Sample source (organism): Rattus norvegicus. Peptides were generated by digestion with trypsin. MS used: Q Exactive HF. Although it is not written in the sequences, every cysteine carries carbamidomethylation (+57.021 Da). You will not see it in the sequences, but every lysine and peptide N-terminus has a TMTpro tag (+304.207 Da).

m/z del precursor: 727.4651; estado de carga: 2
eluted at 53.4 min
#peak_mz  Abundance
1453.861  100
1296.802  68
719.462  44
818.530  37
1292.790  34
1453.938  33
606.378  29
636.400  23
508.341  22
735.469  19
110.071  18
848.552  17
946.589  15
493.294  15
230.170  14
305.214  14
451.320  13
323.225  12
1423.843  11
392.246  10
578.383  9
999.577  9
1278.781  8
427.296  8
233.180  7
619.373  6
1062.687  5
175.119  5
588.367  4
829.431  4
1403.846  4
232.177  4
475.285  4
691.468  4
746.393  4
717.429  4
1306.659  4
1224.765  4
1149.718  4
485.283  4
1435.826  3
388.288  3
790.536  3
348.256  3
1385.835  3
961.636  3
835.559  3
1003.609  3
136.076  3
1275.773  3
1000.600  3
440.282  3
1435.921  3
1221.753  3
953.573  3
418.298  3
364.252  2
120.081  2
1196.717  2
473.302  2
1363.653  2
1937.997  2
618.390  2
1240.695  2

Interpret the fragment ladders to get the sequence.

With a charge of 2+, the precursor at m/z 727.4651 amounts to 1452.916 Da as a neutral molecule.

y series from the C-terminal end, starting value H2O + H+ (19.018):
y1 451.320: +432.302 = K(+304.21)
y2 508.341: +57.021 = G
y3 636.400: +128.059 = Q
y4 735.469: +99.069 = V
y5 848.552: +113.083 = L/I
y6 961.636: +113.084 = L/I
y7 1062.687: +101.051 = T
From the final y ion to the whole peptide (MH+): 391.24 = S with the terminal +304.21

Start at 1.007 (a proton) and follow the b series from the N-terminus:
b1 392.246: +391.239 = S with the terminal +304.21
b2 493.294: +101.048 = T
b3 606.378: +113.084 = L/I
b4 719.462: +113.084 = L/I
b5 818.530: +99.068 = V
b6 946.589: +128.059 = Q
b7 1003.609: +57.020 = G
Gap from the last b ion to MH+ - H2O: 432.30 = K(+304.21)

The match is the peptide STILVQGK. Its calculated mass is 1452.916 Da. The masses do not tell L from I, so that choice is not read from the ladders.

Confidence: 0.99
Ion assignments: 305.214 = cleaved tag; 364.252 = a1+; 392.246 = b1+; 451.320 = y1+; 475.285 = b2-H2O+; 493.294 = b2+; 508.341 = y2+; 578.383 = a3+; 588.367 = b3-H2O+; 606.378 = b3+; 618.390 = y3-H2O+; 619.373 = y3-NH3+; 636.400 = y3+; 691.468 = a4+; 719.462 = b4+; 735.469 = y4+; 790.536 = a5+; 818.530 = b5+; 848.552 = y5+; 946.589 = b6+; 961.636 = y6+; 1003.609 = b7+; 1062.687 = y7+